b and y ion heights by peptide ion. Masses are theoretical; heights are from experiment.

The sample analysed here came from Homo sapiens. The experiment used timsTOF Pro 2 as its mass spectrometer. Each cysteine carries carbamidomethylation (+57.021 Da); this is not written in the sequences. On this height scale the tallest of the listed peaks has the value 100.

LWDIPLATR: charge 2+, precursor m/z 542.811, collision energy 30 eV
```text
(300.17 37.7) <b2>
(415.20 49.4) <b3>
(460.29 34.1) <y4>
(528.28 32.8) <b4>
(557.34 100.0) <y5>
(625.33 27.6) <b5>
(670.42 58.0) <y6>
(785.45 47.2) <y7>
(971.53 41.4) <y8>
```

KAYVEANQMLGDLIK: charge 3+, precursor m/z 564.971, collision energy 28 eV
```text
(363.20 40.3) <b3>
(373.28 28.0) <y3>
(452.73 100.0) <b8^2>
(462.27 56.3) <b4>
(488.31 33.3) <y4>
(545.33 34.3) <y5>
(591.31 28.9) <b5>
(658.41 76.4) <y6>
(662.35 28.9) <b6>
(717.36 9.4) <b13^2>
(776.39 44.0) <b7>
(789.45 38.4) <y7>
(904.45 32.7) <b8>
(917.51 58.2) <y8>
(1031.56 3.5) <y9>
(1035.49 26.4) <b9>
(1102.59 26.7) <y10>
(1231.64 11.3) <y11>
```

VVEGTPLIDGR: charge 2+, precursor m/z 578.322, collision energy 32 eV
```text
(232.14 43.2) <y2>
(385.21 29.7) <b4>
(460.25 21.8) <y4>
(486.26 18.5) <b5>
(573.34 31.7) <y5>
(670.39 100.0) <y6>
(771.44 20.8) <y7>
(828.46 46.5) <y8>
(957.50 59.1) <y9>
(1056.57 12.5) <y10>
```

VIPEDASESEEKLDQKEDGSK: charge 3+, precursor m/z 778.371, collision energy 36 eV
```text
(213.16 90.0) <b2>
(406.19 53.4) <y4>
(791.39 79.5) <y7>
(890.42 100.0) <y16^2>
(947.93 88.2) <y17^2>
(1012.45 78.3) <y18^2>
(1021.97 5.6) <b18^2>
(1060.98 61.5) <y19^2>
```

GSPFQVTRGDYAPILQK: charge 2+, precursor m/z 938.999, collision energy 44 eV
```text
(598.39 61.8) <y5>
(616.31 74.0) <b6>
(832.49 60.3) <y7>
(1261.69 49.6) <y11>
(1279.61 100.0) <b12>
```

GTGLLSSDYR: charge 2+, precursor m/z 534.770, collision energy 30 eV
```text
(329.18 17.3) <b4>
(338.18 27.2) <y2>
(442.27 14.4) <b5>
(453.21 20.7) <y3>
(540.24 38.9) <y4>
(616.33 24.0) <b7>
(627.27 100.0) <y5>
(740.36 25.7) <y6>
(853.44 6.2) <y7>
(910.46 28.9) <y8>
```

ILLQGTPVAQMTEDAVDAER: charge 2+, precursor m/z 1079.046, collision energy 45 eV
```text
(227.18 100.0) <b2>
(468.32 58.1) <b4>
(589.29 67.1) <y5>
(626.39 67.1) <b6>
(893.55 57.3) <b9>
(1005.45 8.4) <y9>
(1021.60 56.6) <b10>
(1136.49 90.9) <y10>
(1152.64 59.4) <b11>
(1335.58 39.2) <y12>
(1497.76 72.0) <b14>
(1531.71 56.6) <y14>
```

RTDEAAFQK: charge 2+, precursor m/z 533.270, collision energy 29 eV
```text
(373.18 66.5) <b3>
(644.30 71.7) <b6>
(791.37 64.5) <b7>
(909.43 71.0) <y8>
(919.43 100.0) <b8>
```

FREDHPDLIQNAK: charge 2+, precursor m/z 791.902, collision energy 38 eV
```text
(548.25 58.7) <b4>
(685.31 100.0) <b5>
(686.42 82.6) <y6>
(897.38 98.9) <b7>
(898.50 83.7) <y8>
(1010.47 12.0) <b8>
(1035.56 77.2) <y9>
(1123.55 87.0) <b9>
```

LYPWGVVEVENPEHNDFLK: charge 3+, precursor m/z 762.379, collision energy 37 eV
```text
(277.15 37.1) <b2>
(387.20 51.1) <y6^2>
(407.27 25.5) <y3>
(500.25 46.8) <y8^2>
(522.29 31.7) <y4>
(557.27 42.5) <y9^2>
(621.79 33.1) <y10^2>
(636.34 42.1) <y5>
(671.33 72.7) <y11^2>
(716.38 59.0) <b6>
(735.85 39.9) <y12^2>
(773.39 36.0) <y6>
(785.38 63.7) <y13^2>
(834.92 41.0) <y14^2>
(863.43 65.1) <y15^2>
(902.44 32.0) <y7>
(956.47 54.7) <y16^2>
(999.49 24.5) <y8>
(1004.99 100.0) <y17^2>
(1113.53 23.0) <y9>
(1242.57 39.6) <y10>
(1341.64 29.1) <y11>
```

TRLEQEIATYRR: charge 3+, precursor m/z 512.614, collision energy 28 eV
```text
(247.65 17.9) <y3^2>
(250.65 9.5) <b4^2>
(258.16 23.0) <b2>
(298.17 21.8) <y4^2>
(314.67 18.8) <b5^2>
(331.22 21.8) <y2>
(333.69 23.0) <y5^2>
(371.24 30.5) <b3>
(379.20 27.2) <b6^2>
(390.23 57.9) <y6^2>
(435.74 6.9) <b7^2>
(454.75 21.9) <y7^2>
(471.26 19.7) <b8^2>
(494.28 30.2) <y3>
(500.28 37.1) <b4>
(518.78 8.7) <y8^2>
(521.78 10.6) <b9^2>
(583.30 48.8) <y9^2>
(595.33 25.1) <y4>
(603.31 6.4) <b10^2>
(628.34 13.3) <b5>
(639.84 100.0) <y10^2>
(666.37 42.6) <y5>
(681.36 76.4) <b11^2>
(757.38 69.9) <b6>
(779.45 8.5) <y6>
(870.47 7.6) <b7>
(941.51 4.2) <b8>
(1042.55 18.0) <b9>
(1205.62 9.8) <b10>
```